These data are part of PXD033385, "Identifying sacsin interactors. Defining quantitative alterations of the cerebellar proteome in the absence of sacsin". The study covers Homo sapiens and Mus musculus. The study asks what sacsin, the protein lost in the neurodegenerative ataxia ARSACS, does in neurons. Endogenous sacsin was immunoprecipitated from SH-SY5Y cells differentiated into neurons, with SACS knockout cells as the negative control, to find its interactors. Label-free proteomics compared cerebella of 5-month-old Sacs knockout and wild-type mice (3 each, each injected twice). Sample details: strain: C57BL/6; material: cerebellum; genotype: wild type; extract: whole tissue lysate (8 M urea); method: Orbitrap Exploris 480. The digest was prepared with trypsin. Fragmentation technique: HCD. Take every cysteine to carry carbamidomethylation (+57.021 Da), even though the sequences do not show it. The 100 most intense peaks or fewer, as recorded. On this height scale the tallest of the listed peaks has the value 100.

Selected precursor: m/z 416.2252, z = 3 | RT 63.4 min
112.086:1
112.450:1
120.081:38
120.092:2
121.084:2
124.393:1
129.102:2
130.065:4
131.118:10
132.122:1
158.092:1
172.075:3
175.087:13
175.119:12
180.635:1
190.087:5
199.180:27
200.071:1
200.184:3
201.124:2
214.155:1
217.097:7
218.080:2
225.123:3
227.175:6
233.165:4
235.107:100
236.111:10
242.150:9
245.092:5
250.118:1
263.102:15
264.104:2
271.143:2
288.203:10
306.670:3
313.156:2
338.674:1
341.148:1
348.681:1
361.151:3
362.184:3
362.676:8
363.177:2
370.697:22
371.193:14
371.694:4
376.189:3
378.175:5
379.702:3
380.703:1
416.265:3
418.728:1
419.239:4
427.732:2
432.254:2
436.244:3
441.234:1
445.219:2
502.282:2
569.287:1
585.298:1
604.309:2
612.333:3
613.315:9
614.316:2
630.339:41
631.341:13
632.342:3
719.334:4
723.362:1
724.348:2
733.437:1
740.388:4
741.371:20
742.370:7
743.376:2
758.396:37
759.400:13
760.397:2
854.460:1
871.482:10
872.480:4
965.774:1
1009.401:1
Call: DFLLQQT(-h2o)MLR
Confidence: probable
Alternatives: none
Elemental formula: C56H91N15O15S | Calculated monoisotopic mass: 1245.6540 Da | Mass error: -0.2 ppm | Matched intensity: 80% | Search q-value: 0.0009 | Observed mass: 1245.654 Da
Ion assignments:
235.107  a2
630.339  y5
120.081  imm(F)
758.396  y6
199.180  internal-LL-CO
370.697  y6-H2O++
741.371  y6-NH3
263.102  b2
371.193  y6-NH3++
631.341  y5 isotope
759.400  y6 isotope
175.119  y1
236.111  a2 isotope
871.482  y7
288.203  y2
242.150  internal-LQ
613.315  y5-NH3
742.370  y6-NH3 isotope
227.175  internal-LL
245.092  b2-H2O
371.694  y6-NH3++ isotope
872.480  y7 isotope
740.388  y6-H2O
419.239  y3
612.333  y5-H2O
200.184  internal-LL-CO isotope
436.244  y7++
376.189  b3
632.342  y5 2nd isotope
306.670  y5-H2O++
379.702  y6++
121.084  imm(F) isotope
760.397  y6 2nd isotope
614.316  y5-NH3 isotope
427.732  y7-NH3++
502.282  y4
264.104  b2 isotope
743.376  y6-NH3 2nd isotope
214.155  internal-LQ-CO
854.460  y7-NH3
158.092  y1-NH3
112.086  imm(R-NH3)